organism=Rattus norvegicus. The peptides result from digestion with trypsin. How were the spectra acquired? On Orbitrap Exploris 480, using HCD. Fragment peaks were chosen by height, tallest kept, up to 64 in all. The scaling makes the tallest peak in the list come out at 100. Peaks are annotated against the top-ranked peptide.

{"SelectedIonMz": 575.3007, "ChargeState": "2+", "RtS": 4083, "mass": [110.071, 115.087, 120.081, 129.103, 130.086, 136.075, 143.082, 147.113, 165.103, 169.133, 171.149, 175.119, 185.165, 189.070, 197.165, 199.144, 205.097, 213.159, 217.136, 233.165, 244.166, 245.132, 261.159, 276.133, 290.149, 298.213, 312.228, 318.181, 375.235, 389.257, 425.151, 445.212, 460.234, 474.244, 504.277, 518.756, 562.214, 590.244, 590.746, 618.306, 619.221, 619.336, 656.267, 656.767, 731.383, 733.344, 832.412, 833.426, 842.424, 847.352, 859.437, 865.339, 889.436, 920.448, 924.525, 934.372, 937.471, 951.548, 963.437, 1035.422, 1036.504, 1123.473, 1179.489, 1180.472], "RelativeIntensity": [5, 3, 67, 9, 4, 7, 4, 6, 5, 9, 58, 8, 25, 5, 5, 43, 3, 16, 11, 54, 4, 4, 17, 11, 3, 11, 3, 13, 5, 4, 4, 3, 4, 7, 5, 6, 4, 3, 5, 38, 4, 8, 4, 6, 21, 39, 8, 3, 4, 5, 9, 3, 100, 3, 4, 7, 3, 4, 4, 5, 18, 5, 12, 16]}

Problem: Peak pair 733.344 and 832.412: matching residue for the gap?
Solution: A residue mass of 99.068, that of valine (V), matches the observed gap of 99.068.

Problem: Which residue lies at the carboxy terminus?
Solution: Arginine (R).

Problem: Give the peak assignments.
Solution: {"y1 +R": 175.119, "y3 +SL": 375.235, "y4 +E": 504.277, "y6 +DN": 733.344, "y7 +V": 832.412, "y8 +G": 889.436, "y9 +F": 1036.504, "y9++": 518.756, "b2 +LF": 261.159, "b3 +G": 318.181, "a2": 233.165, "int. FG": 205.097, "imm F": 120.081}

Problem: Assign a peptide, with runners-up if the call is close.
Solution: LFGVDNESLR 0.99

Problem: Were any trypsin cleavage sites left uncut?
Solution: The peptide contains none.

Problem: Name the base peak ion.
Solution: The signal at m/z 889.436 corresponds to y8, namely the last 8 residues (GVDNESLR), charge 1+.

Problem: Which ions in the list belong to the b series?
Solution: b2 and b3.

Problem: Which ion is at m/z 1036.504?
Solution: Ion y9 is the peak at m/z 1036.504: the last 9 residues (FGVDNESLR), charge 1+.